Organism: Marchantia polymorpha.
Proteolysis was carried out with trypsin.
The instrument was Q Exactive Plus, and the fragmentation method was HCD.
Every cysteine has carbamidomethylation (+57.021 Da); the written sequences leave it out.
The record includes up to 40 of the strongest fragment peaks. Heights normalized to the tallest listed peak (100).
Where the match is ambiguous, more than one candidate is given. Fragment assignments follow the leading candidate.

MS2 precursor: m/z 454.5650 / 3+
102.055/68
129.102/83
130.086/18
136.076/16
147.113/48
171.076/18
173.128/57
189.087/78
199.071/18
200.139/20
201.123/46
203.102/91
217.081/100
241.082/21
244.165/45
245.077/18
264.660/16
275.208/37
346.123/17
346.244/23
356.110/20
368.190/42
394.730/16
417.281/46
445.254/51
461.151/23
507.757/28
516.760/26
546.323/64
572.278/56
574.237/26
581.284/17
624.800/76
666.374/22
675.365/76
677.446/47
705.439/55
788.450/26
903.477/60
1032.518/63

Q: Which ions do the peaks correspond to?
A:
- 147.11: y1+
- 275.21: y2+
- 346.24: y3+
- 417.28: y4+
- 546.32: y5+
- 675.37: y6+
- 788.45: y7+
- 394.73: y7++
- 903.48: y8+
- 1032.52: y9+
- 516.76: y9++
- 581.28: y10++
- 624.80: y11++
- 201.12: b2+
- 574.24: b5+
- 129.10: y1-H2O+
- 130.09: y1-NH3+
- 264.66: y5-H2O++
- 507.76: y9-H2O++
- 572.28: y10-H2O++
- 173.13: a2+
- 189.09: internal-SE-CO
- 199.07: internal-SE-H2O
- 200.14: internal-AK
- 217.08: internal-SE
- 245.08: internal-ED
- 346.12: internal-SEE
- 461.15: internal-SEED
- 102.06: immonium E

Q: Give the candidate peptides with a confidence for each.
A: LSEEDLEEAAKK - 99%

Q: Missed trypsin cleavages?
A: No cut occurred after K11, so the count is 1.

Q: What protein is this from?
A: Uncharacterized protein (AXG93_1658s1030, A0A176WNS5), residues 132 to 143.

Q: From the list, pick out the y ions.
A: y1, y2, y3, y4, y5, y6, y7, y8, y9, y10 and y11.